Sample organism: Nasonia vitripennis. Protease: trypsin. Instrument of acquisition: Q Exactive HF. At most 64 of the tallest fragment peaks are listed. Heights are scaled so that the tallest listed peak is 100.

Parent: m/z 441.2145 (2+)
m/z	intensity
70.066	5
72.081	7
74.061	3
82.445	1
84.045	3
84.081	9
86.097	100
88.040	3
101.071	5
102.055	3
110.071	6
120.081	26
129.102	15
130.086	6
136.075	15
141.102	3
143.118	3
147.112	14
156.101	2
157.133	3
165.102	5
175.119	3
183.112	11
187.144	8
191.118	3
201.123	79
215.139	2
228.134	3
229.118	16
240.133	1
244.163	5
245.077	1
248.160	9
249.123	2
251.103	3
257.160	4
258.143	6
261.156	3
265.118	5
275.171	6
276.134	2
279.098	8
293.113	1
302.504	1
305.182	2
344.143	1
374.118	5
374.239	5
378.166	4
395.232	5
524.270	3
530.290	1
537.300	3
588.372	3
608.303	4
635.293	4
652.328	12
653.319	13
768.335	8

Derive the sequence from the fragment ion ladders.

Precursor record: m/z 441.2145 | charge 2+ | neutral mass 880.414 Da.

y fragments, read from the C-terminus, starting with one water and one proton (19.018):
y1 147.112: +128.094 = K
y2 248.160: +101.048 = T
y3 395.232: +147.072 = F
y4 524.270: +129.038 = E
y6 768.335: +244.065 = perhaps D + E (order unknown)
Final y -> MH+: 113.09 = L/I

Reading, N- to C-terminus: L[gap 244.065]EFTK (unresolved stretches are given as masses). Read L as L or I.

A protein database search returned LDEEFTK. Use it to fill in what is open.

The gap of 244.065 is DE, calculated 244.070.
The peptide's calculated mass is 880.418 Da.

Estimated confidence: very high
Fragment assignments: 74.061 -> immonium T | 84.045 -> immonium E-H2O | 84.081 -> immonium K-NH3 | 86.097 -> immonium L/I | 88.040 -> immonium D | 102.055 -> immonium E | 120.081 -> immonium F | 129.102 -> y1-H2O+ | 130.086 -> y1-NH3+ | 147.112 -> y1+ | 201.123 -> a2+ | 229.118 -> b2+ | 245.077 -> int(DE) | 248.160 -> y2+ | 249.123 -> int(FT) | 374.118 -> int(DEE) | 378.166 -> int(EFT) | 395.232 -> y3+ | 524.270 -> y4+ | 768.335 -> y6+
Probable second peptide in the scan: DIDYVQK [z=2] - 275.171 -> y2+ | 344.143 -> b3+ | 374.239 -> y3+ | 537.300 -> y4+ | 652.328 -> y5+